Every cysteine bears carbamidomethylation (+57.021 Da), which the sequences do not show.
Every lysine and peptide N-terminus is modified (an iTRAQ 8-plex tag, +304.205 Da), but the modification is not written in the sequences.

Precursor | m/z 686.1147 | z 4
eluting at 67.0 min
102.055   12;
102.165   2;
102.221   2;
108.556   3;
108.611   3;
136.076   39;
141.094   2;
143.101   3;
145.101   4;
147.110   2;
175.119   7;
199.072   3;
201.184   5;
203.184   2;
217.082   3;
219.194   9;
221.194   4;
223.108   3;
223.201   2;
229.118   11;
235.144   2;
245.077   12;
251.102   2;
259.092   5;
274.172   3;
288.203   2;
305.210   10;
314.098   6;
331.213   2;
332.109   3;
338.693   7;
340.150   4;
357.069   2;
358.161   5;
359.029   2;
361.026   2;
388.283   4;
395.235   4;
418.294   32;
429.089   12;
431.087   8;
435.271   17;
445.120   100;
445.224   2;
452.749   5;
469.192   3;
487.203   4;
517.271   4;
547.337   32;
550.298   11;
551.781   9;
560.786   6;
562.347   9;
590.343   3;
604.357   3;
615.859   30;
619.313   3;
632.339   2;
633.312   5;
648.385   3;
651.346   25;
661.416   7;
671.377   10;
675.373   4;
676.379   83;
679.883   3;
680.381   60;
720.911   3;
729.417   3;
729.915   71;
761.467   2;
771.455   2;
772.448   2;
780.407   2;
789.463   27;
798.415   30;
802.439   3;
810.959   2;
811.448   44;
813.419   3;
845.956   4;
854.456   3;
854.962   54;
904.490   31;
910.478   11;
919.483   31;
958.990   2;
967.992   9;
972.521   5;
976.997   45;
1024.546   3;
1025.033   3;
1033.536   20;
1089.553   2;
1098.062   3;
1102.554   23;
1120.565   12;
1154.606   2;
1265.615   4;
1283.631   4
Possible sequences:
  LEELDESYVEKFTDFLR - 0.99
PTMs: only the fixed ones
Precursor mass error: -4.5 ppm
Cleavages seen: 16 of 16
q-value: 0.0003
Neutral mass: 2740.430 Da
Order not fixed by the main ion series: none
Explained peaks: 102.055 -> E immonium, 136.076 -> Y immonium, 175.119 -> y1, 199.072 -> ES-H2O internal, 217.082 -> ES internal, 223.108 -> SY-CO internal, 229.118 -> LD internal, 245.077 -> DE internal, 251.102 -> SY internal, 259.092 -> EE internal, 288.203 -> y2, 305.210 -> intact tag, 314.098 -> DES-H2O internal, 332.109 -> DES internal, 340.150 -> ELD-H2O internal, 358.161 -> ELD internal, 418.294 -> b1, 435.271 -> y3, 487.203 -> EELD internal, 517.271 -> y14^4, 547.337 -> b2, 550.298 -> y4, 562.347 -> EK internal, 615.859 -> y7^2, 648.385 -> a3, 651.346 -> y5, 661.416 -> VEK internal, 671.377 -> y8-H2O^2, 676.379 -> b3, 680.381 -> y8^2, 720.911 -> y9-H2O^2, 729.915 -> y9^2, 761.467 -> a4, 771.455 -> b4-H2O, 772.448 -> b4-H2O isotope, 780.407 -> y6-H2O, 789.463 -> b4, 798.415 -> y6, 802.439 -> y10-H2O^2, 811.448 -> y10^2, 845.956 -> y11-H2O^2, 854.962 -> y11^2, 904.490 -> b5, 910.478 -> y12-H2O^2, 919.483 -> y12^2, 967.992 -> y13-H2O^2, 972.521 -> b11^2, 976.997 -> y13^2, 1025.033 -> y14-NH3^2, 1033.536 -> b6, 1089.553 -> y15-NH3^2, 1098.062 -> y15^2, 1102.554 -> b7-H2O, 1120.565 -> b7, 1265.615 -> b8-H2O, 1283.631 -> b8

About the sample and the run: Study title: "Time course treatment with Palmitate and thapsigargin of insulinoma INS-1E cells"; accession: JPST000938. The sample derives from Rattus rattus. The sample: material: INS-1E insulinoma cells; strain: INS-1E. Digestion: trypsin. Acquisition: HCD on LTQ Orbitrap Velos.